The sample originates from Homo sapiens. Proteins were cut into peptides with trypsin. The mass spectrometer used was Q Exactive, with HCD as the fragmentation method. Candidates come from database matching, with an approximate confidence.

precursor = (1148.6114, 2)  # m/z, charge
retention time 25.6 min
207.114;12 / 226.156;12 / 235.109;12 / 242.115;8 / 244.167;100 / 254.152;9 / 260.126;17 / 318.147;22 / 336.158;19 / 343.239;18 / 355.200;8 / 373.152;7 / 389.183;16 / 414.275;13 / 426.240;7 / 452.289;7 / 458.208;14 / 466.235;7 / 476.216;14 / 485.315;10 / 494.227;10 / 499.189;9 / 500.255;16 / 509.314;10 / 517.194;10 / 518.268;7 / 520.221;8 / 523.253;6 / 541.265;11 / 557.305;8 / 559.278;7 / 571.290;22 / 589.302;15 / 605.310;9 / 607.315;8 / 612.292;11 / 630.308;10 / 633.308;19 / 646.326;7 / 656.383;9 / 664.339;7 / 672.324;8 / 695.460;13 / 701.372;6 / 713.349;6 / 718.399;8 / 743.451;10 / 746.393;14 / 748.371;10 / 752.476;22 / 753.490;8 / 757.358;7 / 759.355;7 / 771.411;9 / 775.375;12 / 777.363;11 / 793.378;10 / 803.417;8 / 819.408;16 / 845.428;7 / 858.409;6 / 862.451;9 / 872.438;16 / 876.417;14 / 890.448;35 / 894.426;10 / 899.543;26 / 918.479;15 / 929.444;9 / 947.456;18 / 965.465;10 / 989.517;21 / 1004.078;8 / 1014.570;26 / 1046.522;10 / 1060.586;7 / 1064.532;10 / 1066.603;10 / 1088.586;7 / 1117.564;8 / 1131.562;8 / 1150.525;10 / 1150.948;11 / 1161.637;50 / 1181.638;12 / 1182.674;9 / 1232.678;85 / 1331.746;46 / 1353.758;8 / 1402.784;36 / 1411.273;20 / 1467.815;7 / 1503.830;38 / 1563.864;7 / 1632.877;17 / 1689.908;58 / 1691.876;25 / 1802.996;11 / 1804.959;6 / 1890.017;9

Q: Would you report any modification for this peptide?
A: No reportable modification.

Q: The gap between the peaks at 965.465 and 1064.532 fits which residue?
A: The match is valine (V): gap 99.067, residue mass 99.068.

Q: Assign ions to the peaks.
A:
244.167,y2
343.239,y3
414.275,y4
485.315,y5
695.460,y7
752.476,y8
899.543,y9
1014.570,y10
1161.637,y11
1232.678,y12
1331.746,y13
1402.784,y14
1503.830,y15
1632.877,y16
1689.908,y17
1802.996,y18
1890.017,y19
235.109,b2
336.158,b3
494.227,b5
607.315,b6
664.339,b7
793.378,b8
894.426,b9
965.465,b10
1064.532,b11
226.156,y2-H2O
318.147,b3-H2O
389.183,b4-H2O
476.216,b5-H2O
589.302,b6-H2O
646.326,b7-H2O
775.375,b8-H2O
876.417,b9-H2O
947.456,b10-H2O
1046.522,b11-H2O
1117.564,b12-H2O
207.114,a2
466.235,a5
242.115,internal TAS-H2O
260.126,internal TAS
452.289,internal PLAAV

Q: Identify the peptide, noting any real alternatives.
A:
- AYTASLGETAVAFDFGPLAAVPK (confidence 0.90)

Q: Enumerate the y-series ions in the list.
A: y2, y3, y4, y5, y7, y8, y9, y10, y11, y12, y13, y14, y15, y16, y17, y18 and y19.

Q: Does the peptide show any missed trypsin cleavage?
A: Zero.

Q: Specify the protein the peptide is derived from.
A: Nuclear pore complex protein Nup88 (NUP88, Q99567), residues 229 to 251.